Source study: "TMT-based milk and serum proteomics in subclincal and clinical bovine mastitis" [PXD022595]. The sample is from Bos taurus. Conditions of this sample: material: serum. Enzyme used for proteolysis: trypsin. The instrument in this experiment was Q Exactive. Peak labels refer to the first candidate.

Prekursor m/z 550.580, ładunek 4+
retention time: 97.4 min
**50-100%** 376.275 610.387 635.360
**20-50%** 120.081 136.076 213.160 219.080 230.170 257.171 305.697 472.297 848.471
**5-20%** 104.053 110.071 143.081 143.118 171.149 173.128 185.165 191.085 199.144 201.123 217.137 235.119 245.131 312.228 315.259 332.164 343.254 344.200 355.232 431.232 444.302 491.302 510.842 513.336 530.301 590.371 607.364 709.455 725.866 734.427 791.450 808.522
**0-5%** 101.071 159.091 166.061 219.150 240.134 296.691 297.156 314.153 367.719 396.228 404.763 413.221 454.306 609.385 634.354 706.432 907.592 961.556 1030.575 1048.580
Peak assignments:
376.28 → y1
513.34 → y2
257.17 → y2^2
610.39 → y3
305.70 → y3^2
709.46 → y4
355.23 → y4^2
808.52 → y5
404.76 → y5^2
907.59 → y6
510.84 → y7^2
343.25 → b1
472.30 → b2
635.36 → b3
734.43 → b4
791.45 → b5
848.47 → b6
961.56 → b7
1048.58 → b8
1030.58 → b8-H2O
315.26 → a1
444.30 → a2
607.36 → a3
706.43 → a4
171.15 → internal VV-CO
173.13 → internal IS-CO
185.17 → internal LV-CO
191.09 → internal SM-CO
199.14 → internal VV
201.12 → internal IS
213.16 → internal LV
217.14 → internal ML-CO
219.08 → internal SM
235.12 → internal PH
245.13 → internal ML
312.23 → internal LVV
314.15 → internal ISM-H2O
332.16 → internal ISM
344.20 → internal MLV
431.23 → internal SMLV
104.05 → Imm-M
110.07 → Imm-H
136.08 → Imm-Y
230.17 → tag ion
Candidate: [TMT6plex]-LEYVGGISMLVVVPHK[TMT6plex] (confidence 0.99)
Calculated mass: 2198.2903 Da
Protein: Serpin family D member 1 (SERPIND1, F6R4P6)
Protein's organism: Bos taurus
Observed mass: 2198.291 Da